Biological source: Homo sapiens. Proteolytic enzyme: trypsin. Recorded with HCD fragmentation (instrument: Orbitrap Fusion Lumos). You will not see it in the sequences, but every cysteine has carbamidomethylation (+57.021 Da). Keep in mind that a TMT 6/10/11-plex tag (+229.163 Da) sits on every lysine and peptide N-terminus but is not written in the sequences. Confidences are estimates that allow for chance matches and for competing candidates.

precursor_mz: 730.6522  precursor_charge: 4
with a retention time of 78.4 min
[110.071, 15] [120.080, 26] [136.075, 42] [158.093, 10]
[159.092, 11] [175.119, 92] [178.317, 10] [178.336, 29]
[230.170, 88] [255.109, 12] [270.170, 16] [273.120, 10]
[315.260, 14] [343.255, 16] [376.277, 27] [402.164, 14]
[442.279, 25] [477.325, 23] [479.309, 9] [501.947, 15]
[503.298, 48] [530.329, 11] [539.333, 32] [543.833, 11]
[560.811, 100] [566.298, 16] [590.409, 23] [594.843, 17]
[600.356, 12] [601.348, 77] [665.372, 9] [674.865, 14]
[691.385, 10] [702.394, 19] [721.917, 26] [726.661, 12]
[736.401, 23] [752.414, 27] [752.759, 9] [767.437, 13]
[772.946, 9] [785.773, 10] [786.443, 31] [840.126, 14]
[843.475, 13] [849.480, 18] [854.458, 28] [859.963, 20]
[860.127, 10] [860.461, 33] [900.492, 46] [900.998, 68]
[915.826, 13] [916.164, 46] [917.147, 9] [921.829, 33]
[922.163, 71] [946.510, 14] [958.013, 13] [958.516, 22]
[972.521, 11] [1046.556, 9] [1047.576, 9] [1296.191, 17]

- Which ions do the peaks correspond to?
  560.811 → y9^2
175.119 → y1
230.170 → whole tag
601.348 → b6^2
900.998 → b11^2 M+1
503.298 → y8^2
900.492 → b11^2
136.075 → imm(Y)
860.461 → y14^2 M+1
786.443 → b9^2
752.414 → b15^3
721.917 → b8^2
736.401 → y6
958.516 → b12^2 M+1
859.963 → y14^2
849.480 → y7
566.298 → y4
343.255 → b1
674.865 → y11^2
315.260 → a1
915.826 → b19^3
958.013 → b12^2
600.356 → b3
543.833 → b5^2
158.093 → y1-NH3
273.120 → y2-NH3
665.372 → y5
479.309 → b4^2

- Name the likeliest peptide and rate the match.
  LQEKEDLQELN[Deamidated]DRLAVYIDR (0.99)